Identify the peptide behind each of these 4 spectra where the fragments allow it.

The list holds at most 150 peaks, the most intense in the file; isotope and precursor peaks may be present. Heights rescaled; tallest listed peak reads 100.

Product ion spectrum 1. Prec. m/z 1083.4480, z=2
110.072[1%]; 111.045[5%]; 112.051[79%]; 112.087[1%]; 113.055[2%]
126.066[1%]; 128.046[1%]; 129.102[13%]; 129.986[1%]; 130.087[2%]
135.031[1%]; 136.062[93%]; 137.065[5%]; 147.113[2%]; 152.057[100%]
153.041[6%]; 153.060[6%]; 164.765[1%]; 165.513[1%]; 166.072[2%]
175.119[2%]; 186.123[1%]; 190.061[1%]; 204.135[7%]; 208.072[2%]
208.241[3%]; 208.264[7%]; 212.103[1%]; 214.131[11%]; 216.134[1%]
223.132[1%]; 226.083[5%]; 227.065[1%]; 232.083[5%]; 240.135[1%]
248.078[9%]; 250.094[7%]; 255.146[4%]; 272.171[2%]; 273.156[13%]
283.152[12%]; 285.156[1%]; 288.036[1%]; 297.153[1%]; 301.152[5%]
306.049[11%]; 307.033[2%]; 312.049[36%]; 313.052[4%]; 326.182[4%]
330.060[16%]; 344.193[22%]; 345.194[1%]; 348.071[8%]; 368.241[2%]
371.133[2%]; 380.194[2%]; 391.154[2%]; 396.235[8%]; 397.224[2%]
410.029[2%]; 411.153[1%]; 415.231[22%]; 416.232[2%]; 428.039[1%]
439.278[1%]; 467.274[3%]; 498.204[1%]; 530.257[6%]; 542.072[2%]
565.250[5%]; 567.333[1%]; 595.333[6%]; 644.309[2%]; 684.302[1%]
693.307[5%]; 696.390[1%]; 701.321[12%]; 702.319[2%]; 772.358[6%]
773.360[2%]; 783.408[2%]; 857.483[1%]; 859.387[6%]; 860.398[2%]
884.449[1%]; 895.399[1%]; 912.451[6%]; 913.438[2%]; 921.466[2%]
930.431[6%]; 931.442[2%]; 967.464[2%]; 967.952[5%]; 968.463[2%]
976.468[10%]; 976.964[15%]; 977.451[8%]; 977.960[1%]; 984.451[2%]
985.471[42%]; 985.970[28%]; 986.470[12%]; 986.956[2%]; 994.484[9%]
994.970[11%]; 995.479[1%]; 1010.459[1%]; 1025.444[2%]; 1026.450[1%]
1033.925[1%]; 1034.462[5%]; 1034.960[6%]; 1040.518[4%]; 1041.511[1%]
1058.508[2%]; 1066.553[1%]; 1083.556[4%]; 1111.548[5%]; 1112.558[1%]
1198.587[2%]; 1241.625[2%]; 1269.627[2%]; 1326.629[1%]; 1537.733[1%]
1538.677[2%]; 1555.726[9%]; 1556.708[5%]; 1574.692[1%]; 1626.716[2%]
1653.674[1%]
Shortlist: {"RGS(ph)LAQTSEQASAGNDAAS(ph)GK": "high, 99%"}
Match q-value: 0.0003; Protein match: Uncharacterized protein (NCU04199, Q1K7D5)
Peak annotations:
112.087 imm. R-NH3
129.102 y1-H2O
130.087 y1-NH3
147.113 y1
186.123 y2-H2O
204.135 y2
214.131 b2
273.156 y3-H3PO4
283.152 b3-H3PO4
301.152 internal AQT
344.193 y4-H3PO4
345.194 y4-H3PO4 iso1
371.133 y3
396.235 b4-H3PO4
415.231 y5-H3PO4
416.232 y5-H3PO4 iso1
467.274 b5-H3PO4
530.257 y6-H3PO4
565.250 b5
595.333 b6-H3PO4
644.309 y7-H3PO4
684.302 b13^2+
693.307 b6
696.390 b7-H3PO4
701.321 y8-H3PO4
702.319 y8-H3PO4 iso1
772.358 y9-H3PO4
773.360 y9-H3PO4 iso1
783.408 b8-H3PO4
859.387 y10-H3PO4
860.398 y10-H3PO4 iso1
912.451 b9-H3PO4
930.431 y11-H3PO4
931.442 y11-H3PO4 iso1
1034.462 p-H3PO4^2+
1034.960 p-H3PO4^2+ iso1
1040.518 b10-H3PO4
1111.548 b11-H3PO4
1112.558 b11-H3PO4 iso1
1198.587 b12-H3PO4
1269.627 b13-H3PO4
1326.629 b14-H3PO4
1538.677 b15
1555.726 b16-H3PO4
1574.692 y17-H3PO4
1653.674 b16

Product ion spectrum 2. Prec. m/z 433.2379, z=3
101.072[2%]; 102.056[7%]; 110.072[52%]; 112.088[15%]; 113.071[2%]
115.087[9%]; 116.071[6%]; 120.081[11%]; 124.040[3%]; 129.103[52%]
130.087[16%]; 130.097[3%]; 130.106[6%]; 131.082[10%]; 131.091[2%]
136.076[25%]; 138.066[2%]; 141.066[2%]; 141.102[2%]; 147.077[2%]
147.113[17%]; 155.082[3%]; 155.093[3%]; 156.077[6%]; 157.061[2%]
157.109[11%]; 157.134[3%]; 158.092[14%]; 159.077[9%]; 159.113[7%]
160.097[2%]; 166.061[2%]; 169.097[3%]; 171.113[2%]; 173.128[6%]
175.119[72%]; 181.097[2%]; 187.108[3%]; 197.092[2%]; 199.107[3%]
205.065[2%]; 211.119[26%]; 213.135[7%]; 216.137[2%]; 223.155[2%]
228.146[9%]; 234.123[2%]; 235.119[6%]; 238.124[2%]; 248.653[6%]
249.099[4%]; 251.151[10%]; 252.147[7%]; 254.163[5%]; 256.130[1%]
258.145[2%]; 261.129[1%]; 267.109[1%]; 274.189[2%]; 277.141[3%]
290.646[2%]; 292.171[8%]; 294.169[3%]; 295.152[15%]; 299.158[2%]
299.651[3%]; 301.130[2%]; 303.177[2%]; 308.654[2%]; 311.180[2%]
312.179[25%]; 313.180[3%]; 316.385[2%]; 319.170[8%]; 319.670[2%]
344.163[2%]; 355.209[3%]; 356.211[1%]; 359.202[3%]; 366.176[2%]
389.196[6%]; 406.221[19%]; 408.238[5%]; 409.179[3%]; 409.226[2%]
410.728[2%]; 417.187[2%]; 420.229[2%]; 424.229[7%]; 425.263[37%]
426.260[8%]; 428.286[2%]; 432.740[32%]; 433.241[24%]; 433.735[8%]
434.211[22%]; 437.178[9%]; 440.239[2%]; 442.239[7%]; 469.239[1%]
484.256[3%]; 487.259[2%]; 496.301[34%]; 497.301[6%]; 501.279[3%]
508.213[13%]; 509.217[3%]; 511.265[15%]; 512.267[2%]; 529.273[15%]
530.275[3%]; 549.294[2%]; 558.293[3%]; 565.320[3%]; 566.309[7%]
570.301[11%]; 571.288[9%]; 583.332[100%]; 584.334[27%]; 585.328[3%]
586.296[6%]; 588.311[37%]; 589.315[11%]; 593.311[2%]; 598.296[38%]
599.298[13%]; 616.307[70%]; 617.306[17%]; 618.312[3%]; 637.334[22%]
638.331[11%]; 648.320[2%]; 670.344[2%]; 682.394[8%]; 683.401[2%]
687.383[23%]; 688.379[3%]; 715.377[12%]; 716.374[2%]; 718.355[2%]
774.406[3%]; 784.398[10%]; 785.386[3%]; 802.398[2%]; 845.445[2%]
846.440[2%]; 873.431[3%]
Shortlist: {"RPTSSSVSALHR": "high, 99%"}
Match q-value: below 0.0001; Protein match: Protein kinase domain-containing protein (stk-28, Q7RVT8)
Peak annotations:
110.072 imm. H
112.088 imm. R-NH3
131.082 internal SA-CO
141.066 internal SA-H2O
157.109 y1-H2O
158.092 y1-NH3
159.077 internal SA
159.113 internal SV-CO
169.097 internal SV-H2O
171.113 internal PT-CO
175.119 y1
181.097 internal PT-H2O
187.108 internal SV
199.107 internal PT
213.135 y3^2+
223.155 internal LH-CO
248.653 y4^2+
251.151 internal LH
254.163 b2
258.145 internal VSA
292.171 y5^2+
294.169 y2-H2O
295.152 y2-NH3
299.651 b6-H2O^2+
308.654 b6^2+
312.179 y2
313.180 y2 iso1
355.209 b3
356.211 b3 iso1
408.238 y3-NH3
420.229 y8-NH3^2+
424.229 b4-H2O
425.263 y3
433.241 p^3+
442.239 b4
496.301 y4
497.301 y4 iso1
501.279 a5
511.265 b5-H2O
512.267 b5-H2O iso1
529.273 b5
530.275 b5 iso1
565.320 y5-H2O
566.309 y5-NH3
583.332 y5
584.334 y5 iso1
588.311 a6
589.315 a6 iso1
598.296 b6-H2O
599.298 b6-H2O iso1
616.307 b6
617.306 b6 iso1
618.312 b6 iso2
682.394 y6
683.401 y6 iso1
687.383 a7
715.377 b7
716.374 b7 iso1
774.406 a8
784.398 b8-H2O
785.386 b8-NH3
802.398 b8
845.445 a9
873.431 b9

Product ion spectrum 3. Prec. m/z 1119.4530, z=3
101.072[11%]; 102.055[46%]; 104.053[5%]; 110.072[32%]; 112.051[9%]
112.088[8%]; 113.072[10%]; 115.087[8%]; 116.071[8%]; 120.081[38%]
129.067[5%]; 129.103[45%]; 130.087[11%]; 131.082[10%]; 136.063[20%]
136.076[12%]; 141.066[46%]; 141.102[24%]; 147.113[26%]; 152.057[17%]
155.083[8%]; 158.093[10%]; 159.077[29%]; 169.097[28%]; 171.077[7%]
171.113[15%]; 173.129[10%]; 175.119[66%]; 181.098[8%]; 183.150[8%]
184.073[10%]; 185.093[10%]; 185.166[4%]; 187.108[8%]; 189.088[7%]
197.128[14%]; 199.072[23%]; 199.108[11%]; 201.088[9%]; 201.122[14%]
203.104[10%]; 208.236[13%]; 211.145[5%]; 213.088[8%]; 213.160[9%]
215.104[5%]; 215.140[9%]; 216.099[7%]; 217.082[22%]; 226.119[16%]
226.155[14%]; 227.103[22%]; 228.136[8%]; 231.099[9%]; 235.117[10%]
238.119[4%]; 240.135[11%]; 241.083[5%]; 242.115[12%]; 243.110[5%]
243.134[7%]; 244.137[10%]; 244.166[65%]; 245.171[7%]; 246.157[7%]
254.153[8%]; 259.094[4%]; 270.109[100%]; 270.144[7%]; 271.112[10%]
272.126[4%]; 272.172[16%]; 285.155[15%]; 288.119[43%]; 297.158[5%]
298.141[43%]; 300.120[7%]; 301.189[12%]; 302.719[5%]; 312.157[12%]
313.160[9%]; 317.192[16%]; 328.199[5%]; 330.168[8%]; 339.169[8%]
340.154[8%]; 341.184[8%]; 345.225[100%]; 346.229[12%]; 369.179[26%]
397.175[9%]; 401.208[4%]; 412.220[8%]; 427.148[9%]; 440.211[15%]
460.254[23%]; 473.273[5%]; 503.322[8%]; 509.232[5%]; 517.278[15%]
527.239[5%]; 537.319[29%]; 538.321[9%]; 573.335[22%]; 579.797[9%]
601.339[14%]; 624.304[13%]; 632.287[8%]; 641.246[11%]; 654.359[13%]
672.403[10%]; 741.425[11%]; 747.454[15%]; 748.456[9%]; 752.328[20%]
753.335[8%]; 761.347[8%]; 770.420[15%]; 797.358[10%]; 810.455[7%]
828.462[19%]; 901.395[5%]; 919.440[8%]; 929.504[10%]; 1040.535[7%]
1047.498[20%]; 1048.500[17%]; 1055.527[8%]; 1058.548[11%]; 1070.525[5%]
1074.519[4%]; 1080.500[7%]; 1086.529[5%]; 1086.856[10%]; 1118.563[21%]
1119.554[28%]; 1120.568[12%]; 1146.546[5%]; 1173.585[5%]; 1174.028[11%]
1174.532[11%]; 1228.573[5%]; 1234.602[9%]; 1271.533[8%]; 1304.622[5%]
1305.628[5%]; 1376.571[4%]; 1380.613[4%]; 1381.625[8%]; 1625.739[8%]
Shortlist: {"ASELGGSET(ph)PDRAQNDDFDDETSS(ph)VIDGLR": "low, 45%", "ASELGGS(ph)ETPDRAQNDDFDDETSS(ph)VIDGLR": "very low, 25%", "ASELGGSET(ph)PDRAQNDDFDDETS(ph)SVIDGLR": "very low, 10%", "ASELGGS(ph)ETPDRAQNDDFDDETS(ph)SVIDGLR": "very low, 5%"}
Positional isomers that this scan does not fully resolve.
Protein match: Vacuolar assembly protein (NCU05902, Q7S403)
Peak annotations under the best match:
101.072 imm. Q
102.055 imm. E
112.088 imm. R-NH3
120.081 imm. F
131.082 a2
141.066 b2-H2O
158.093 y1-NH3
159.077 b2
175.119 y1
228.136 internal LGG
270.109 b3-H2O
271.112 b3-H2O iso1
288.119 b3
312.157 internal SEL-H2O
328.199 y3-NH3
330.168 internal SEL
345.225 y3
346.229 y3 iso1
401.208 b4
440.211 b5-H2O
460.254 y4
573.335 y5
672.403 y6
741.425 y7-H3PO4
828.462 y8-H3PO4
929.504 y9-H3PO4
1058.548 y10-H3PO4
1173.585 y11-H3PO4
1174.028 y21-H3PO4^2+
1174.532 y21-H3PO4^2+ iso1
1381.625 b14-H3PO4

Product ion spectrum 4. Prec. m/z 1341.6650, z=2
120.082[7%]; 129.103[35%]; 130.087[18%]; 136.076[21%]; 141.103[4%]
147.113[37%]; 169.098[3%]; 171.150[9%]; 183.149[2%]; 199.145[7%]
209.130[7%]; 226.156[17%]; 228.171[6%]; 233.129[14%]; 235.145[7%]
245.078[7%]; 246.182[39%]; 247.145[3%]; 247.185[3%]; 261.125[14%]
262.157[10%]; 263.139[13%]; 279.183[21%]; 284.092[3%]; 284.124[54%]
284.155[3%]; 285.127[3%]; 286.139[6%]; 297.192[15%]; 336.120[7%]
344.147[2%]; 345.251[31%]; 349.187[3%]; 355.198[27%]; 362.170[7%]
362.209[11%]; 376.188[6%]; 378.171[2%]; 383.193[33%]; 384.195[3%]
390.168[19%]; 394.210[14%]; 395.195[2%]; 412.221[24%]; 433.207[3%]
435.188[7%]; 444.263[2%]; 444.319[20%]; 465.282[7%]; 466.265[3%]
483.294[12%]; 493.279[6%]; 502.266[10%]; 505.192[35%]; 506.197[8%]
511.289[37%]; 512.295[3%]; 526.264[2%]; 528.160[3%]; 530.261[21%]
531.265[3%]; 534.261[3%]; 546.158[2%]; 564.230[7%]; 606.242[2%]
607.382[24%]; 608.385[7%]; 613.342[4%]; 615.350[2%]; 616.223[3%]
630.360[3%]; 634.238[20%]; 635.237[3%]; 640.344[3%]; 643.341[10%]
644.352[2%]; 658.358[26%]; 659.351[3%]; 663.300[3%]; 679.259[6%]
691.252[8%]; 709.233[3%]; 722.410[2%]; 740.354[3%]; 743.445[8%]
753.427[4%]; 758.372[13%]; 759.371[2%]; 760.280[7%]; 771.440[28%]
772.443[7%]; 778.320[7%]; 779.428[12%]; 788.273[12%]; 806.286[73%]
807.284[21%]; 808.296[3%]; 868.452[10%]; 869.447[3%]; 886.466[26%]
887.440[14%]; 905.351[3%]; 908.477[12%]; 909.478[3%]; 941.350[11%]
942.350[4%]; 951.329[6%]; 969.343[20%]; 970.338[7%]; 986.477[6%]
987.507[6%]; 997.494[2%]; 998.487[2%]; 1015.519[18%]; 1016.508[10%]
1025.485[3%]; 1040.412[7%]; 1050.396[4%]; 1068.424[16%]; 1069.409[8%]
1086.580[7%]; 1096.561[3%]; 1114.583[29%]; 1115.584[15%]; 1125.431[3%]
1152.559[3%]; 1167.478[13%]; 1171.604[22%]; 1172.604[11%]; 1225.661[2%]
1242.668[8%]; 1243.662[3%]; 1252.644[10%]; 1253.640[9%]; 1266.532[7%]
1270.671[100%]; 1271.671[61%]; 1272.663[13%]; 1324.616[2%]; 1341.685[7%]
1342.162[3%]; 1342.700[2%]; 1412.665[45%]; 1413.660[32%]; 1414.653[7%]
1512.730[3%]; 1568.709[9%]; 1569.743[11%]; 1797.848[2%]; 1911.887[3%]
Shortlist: {"KPADVFLDEVGVPYEDEGDYVVVK": "high, 99%"}
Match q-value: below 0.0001; Protein match: Thiamine thiazole synthase (NCU06110, Q1K6I4)
Peak annotations:
120.082 imm. F
129.103 y1-H2O
130.087 y1-NH3
136.076 imm. Y
141.103 internal PA-CO
147.113 y1
169.098 internal PA
171.150 internal VV-CO
199.145 internal VV
209.130 b2-NH3
226.156 b2
228.171 y2-H2O
233.129 internal PY-CO
235.145 internal YV-CO
245.078 internal DE
246.182 y2
247.145 internal VF
247.185 y2 iso1
261.125 internal PY
263.139 internal YV
279.183 b3-H2O
284.124 internal PAD
285.127 internal PAD iso1
286.139 internal ADV
297.192 b3
336.120 internal GDY
344.147 internal DEV
345.251 y3
362.170 internal DVF
362.209 internal YVV
376.188 internal FLD
383.193 internal PADV
384.195 internal PADV iso1
390.168 internal PYE
394.210 b4-H2O
395.195 b4-NH3
412.221 b4
433.207 internal ADVF
435.188 internal GDYV
444.319 y4
483.294 a5
493.279 b5-H2O
505.192 internal PYED
506.197 internal PYED iso1
511.289 b5
512.295 b5 iso1
530.261 internal PADVF
531.265 internal PADVF iso1
607.382 y5
608.385 y5 iso1
630.360 a6
634.238 internal PYEDE
635.237 internal PYEDE iso1
640.344 b6-H2O
658.358 b6
722.410 y6
743.445 a7
753.427 b7-H2O
771.440 b7
772.443 b7 iso1
779.428 y7
868.452 b8-H2O
886.466 b8
908.477 y8
909.478 y8 iso1
997.494 b9-H2O
1015.519 b9
1086.580 a10
1096.561 b10-H2O
1114.583 b10
1115.584 b10 iso1
1171.604 b11
1172.604 b11 iso1
1270.671 b12
1271.671 b12 iso1
1412.665 y12
1413.660 y12 iso1
1414.653 y12 iso2
1911.887 y17

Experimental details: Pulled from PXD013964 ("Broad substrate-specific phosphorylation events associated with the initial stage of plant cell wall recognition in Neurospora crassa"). Organism of origin: Neurospora crassa. enzyme=trypsin. The instrument used was Q Exactive.